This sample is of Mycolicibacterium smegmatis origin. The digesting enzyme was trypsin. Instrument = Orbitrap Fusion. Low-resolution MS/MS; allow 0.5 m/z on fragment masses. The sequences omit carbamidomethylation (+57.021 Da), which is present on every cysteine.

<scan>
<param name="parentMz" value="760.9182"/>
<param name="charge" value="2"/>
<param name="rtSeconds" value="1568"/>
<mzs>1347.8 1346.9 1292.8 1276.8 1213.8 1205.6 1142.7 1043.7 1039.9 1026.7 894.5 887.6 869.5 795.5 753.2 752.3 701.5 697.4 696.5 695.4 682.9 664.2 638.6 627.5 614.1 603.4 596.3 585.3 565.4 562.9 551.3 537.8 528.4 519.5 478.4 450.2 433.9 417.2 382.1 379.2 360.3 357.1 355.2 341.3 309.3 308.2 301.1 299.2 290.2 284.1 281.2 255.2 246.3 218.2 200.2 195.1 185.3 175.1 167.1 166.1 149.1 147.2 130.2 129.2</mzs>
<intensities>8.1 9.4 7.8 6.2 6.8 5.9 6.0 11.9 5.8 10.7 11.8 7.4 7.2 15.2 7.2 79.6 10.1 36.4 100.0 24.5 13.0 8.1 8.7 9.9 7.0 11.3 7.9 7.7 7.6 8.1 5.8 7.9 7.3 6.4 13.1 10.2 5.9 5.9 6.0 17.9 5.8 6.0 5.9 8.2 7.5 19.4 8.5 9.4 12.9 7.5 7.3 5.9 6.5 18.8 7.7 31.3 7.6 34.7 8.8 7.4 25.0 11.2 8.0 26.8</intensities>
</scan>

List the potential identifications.
HGIAVSTEVPAAGRR
Assignment confidence: almost certain, 99%

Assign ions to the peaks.
167.1 a2, 175.1 y1, 195.1 b2, 290.2 b3-H2O, 308.2 b3, 379.2 b4, 450.2 a5, 478.4 b5, 562.9 y11-H2O 2+, 565.4 b6, 627.5 y6, 664.2 y13 2+, 752.3 p-H2O 2+, 795.5 b8, 894.5 b9, 1026.7 y10-NH3, 1043.7 y10, 1142.7 y11, 1213.8 y12, 1346.9 b14, 1347.8 b14 M+1

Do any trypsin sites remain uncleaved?
Count: 1. Location: after R14.